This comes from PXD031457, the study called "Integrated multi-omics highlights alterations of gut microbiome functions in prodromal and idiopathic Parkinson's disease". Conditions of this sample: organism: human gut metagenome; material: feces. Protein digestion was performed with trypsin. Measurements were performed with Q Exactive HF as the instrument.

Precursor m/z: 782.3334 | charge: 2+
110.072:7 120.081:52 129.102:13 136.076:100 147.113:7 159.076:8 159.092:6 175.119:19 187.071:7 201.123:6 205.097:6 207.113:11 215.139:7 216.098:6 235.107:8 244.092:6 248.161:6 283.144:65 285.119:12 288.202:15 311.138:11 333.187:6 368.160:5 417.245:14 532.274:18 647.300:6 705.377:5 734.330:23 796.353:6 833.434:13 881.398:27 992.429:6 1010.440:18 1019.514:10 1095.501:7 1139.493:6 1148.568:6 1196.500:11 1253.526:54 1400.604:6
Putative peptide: YFGGEEFSDDEIR
Estimated confidence: firm
Modified residues: none
Elemental formula: C69H94N16O26
Explained intensity: 80%
Backbone bonds with an ion: 12 of 12
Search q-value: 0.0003
Precursor neutral mass: 1562.652 Da
Order taken from the database: none
Labelled peaks: 136.076 is immonium Y, 283.144 is a2, 1253.526 is y11, 120.081 is immonium F, 881.398 is y7, 734.330 is y6, 175.119 is y1, 1010.440 is y8, 532.274 is y4, 288.202 is y2, 417.245 is y3, 207.113 is int(FS-CO), 1196.500 is y10, 311.138 is b2, 159.076 is int(GE-CO), 235.107 is int(FS), 187.071 is int(GE), 244.092 is int(GGE), 647.300 is y5, 992.429 is y8-H2O, 205.097 is int(FG), 1139.493 is y9, 1400.604 is y12, 368.160 is b3